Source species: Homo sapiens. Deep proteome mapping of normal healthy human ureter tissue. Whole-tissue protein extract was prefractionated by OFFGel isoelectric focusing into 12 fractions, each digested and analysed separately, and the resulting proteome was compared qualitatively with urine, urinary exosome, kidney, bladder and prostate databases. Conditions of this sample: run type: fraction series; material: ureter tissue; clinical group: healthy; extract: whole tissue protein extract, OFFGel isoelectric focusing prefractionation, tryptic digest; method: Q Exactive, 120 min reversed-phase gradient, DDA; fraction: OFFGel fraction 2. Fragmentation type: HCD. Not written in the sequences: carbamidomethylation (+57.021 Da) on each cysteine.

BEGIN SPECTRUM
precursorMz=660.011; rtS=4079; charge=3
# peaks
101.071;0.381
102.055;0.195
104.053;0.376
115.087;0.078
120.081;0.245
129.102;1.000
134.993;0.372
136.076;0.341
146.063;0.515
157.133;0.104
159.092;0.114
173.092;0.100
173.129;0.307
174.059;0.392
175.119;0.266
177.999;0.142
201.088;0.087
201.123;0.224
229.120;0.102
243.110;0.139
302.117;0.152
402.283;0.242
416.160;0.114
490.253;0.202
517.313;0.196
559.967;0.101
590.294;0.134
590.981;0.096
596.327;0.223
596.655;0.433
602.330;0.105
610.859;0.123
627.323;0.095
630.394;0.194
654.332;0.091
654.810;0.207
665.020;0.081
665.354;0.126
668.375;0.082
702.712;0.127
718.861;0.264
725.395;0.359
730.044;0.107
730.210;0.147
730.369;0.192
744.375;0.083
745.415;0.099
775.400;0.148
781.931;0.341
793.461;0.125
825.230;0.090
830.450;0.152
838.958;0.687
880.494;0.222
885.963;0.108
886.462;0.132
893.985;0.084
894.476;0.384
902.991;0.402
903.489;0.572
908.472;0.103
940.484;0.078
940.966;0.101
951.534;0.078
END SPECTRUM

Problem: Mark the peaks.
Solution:
ion	m/z
y1	175.119
y3	402.283
y4	517.313
y5	630.394
y6	793.461
y7	880.494
y8	951.534
y10²⁺	610.859
y11²⁺	668.375
y12²⁺	725.395
y13²⁺	781.931
y14²⁺	838.958
y15²⁺	902.991
y15³⁺	602.330
b1	174.059
b2	302.117
b3	416.160
y14-NH3²⁺	830.450
y15-H2O²⁺	893.985
y15-NH3²⁺	894.476
a1	146.063
precursor-NH3³⁺	654.332
int(LD-CO)	201.123
int(LD)	229.120
int(QN)	243.110
imm. Q	101.071
imm. M	104.053
imm. Y	136.076
y15²⁺ 13C	903.489

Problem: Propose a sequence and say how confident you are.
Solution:
#1 (ac)-MQNLNDRLASYLDKVR	almost certain, 99%